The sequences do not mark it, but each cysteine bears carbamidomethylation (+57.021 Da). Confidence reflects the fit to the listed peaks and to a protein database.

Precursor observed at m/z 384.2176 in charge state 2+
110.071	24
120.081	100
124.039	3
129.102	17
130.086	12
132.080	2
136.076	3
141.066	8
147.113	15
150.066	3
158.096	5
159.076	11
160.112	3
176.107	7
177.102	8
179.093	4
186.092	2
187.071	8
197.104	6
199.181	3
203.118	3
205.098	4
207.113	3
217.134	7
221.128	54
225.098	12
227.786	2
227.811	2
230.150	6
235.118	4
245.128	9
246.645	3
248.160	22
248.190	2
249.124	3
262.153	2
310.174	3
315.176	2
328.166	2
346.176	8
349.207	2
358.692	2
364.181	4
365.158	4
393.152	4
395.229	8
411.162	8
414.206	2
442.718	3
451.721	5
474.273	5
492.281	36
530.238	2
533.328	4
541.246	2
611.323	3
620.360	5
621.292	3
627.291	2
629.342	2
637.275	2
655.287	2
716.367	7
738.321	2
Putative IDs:
* FSALTTK	95%
Modified residues: none
Elemental formula: C35H58N8O11
Theoretical neutral mass: 766.4225 Da
Matched intensity: 36%
Backbone bonds with an ion: 5 of 6
Source protein: TBC1 domain family member 9B (Tbc1d9b, Q5SVR0)
Organism: Mus musculus
Residues whose order the peaks leave open: A3-L4
Fragment ions: {"120.081": "immonium F", "129.102": "y1-H2O", "130.086": "y1-NH3", "147.113": "y1", "207.113": "a2", "230.150": "y2-H2O", "248.160": "y2", "349.207": "y3", "533.328": "y5", "620.360": "y6"}
Looks chimeric with: TFGESHPFTK (3+, m/z 384.19): b2 249.124, y3 395.229, y4 492.281, y5 629.342, y6 716.367

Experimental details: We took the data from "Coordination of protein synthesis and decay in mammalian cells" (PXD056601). Sample from Mus musculus. Enzyme: trypsin. The fragmentation method was HCD, and the measurements were made on Orbitrap Exploris 480.